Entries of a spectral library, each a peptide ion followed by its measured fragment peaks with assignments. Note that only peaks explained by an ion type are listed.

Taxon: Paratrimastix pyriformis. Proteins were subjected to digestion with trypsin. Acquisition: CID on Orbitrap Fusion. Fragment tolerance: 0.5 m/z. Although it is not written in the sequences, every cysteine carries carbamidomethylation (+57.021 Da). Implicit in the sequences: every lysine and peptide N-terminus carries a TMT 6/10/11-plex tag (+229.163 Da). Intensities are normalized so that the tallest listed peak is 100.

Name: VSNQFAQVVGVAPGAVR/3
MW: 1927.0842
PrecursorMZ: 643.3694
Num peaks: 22
438.82 14 b6^2
462.76 5 y10^2
499.26 51 y5
500.18 9 y5+i
502.72 15 b7^2
552.25 100 b8^2 or y6-H2O
570.25 31 y6
571.08 3 y6+i
601.83 78 b9^2
630.33 54 b10^2
658.35 3 b4
669.41 19 y7
670.56 6 y7+i
679.88 54 b11^2
715.43 56 b12^2
726.34 56 y8
727.41 4 y8+i
805.39 4 b5
825.53 23 y9
826.65 4 y9+i
1004.51 7 b7
1103.61 3 b8
ID confidence: very high

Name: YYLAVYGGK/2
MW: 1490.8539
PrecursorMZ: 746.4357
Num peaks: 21
365.28 10 a1
376.20 11 y1
393.24 36 b1
394.20 11 b1+i
433.28 17 y2
434.40 4 y2+i
490.27 61 y3
491.39 24 y3+i
528.24 10 a2
556.18 50 b2
641.31 6 a3
653.31 100 y4
669.29 64 b3
752.38 15 y5
811.53 4 a5
823.46 44 y6
839.42 52 b5
936.59 23 y7
1002.59 16 b6
1059.62 5 b7
1099.64 23 y8
ID confidence: very high

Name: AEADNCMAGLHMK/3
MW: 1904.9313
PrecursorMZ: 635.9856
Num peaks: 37
322.89 57 y3^2
365.74 10 b5^2
376.31 51 y1
377.26 12 y1+i
379.33 9 y4^2
407.94 19 y5^2
430.24 7 b2
443.47 17 y6^2
445.93 37 b6^2
501.30 7 b3
507.29 100 y2
508.37 31 y2+i
511.18 8 b7^2
546.65 14 b8^2
575.20 8 b9^2
589.05 6 y8^2
616.25 32 b4
617.28 7 b4+i
630.25 31 precursor-H2O^3
644.34 53 y3
691.45 8 b11-H2O^2
700.66 66 b11^2
730.25 8 b5
765.94 12 b12^2
814.45 24 y5
815.53 14 y5+i
885.42 12 y6
890.38 24 b6
891.36 13 b6+i
1021.42 8 b7
1022.52 6 b7+i
1092.51 10 b8
1093.55 7 b8+i
1149.55 21 b9
1150.70 19 b9+i
1262.64 23 b10
1263.69 23 b10+i
ID confidence: very high

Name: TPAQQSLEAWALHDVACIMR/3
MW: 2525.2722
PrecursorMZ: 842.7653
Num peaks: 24
331.21 42 b1
499.30 27 b3
557.92 29 y9^2
579.42 43 y4
686.28 26 y11^2
707.15 31 b11^2
721.89 28 y12^2
749.47 29 y6
755.33 50 b5
786.30 26 y13^2
825.38 33 b6-NH3
864.30 100 y7
865.47 60 y7+i
889.79 41 b14^2
950.36 26 y16^2
955.63 25 b7
974.75 35 b16^2
1001.43 79 y8
1054.59 27 b17^2
1084.45 50 b8
1098.52 24 y19^2
1114.54 41 y9
1155.69 44 b9
1185.46 37 y10
ID confidence: very high

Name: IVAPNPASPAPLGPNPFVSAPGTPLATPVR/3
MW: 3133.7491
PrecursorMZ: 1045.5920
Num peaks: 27
371.14 7 y3
472.29 14 y4
513.25 14 b3
724.33 27 b5
725.31 13 b5+i
753.39 37 y7
889.73 24 y18^2
892.49 27 b7
935.44 7 b17^2
961.50 7 b8-H2O
962.56 10 b8-NH3
979.57 52 b8
985.34 34 b18^2
994.38 18 y20^2
1008.61 100 y10
1009.64 81 y10+i
1078.66 19 y22^2
1079.55 62 y11
1147.75 55 b10
1148.73 62 y24-H2O^2 or y12-H2O
1166.68 38 y12
1265.60 7 y13
1332.69 8 b26^2
1357.89 25 b12
1358.86 27 b12+i
1414.93 12 b13
1415.89 11 b13+i
ID confidence: very high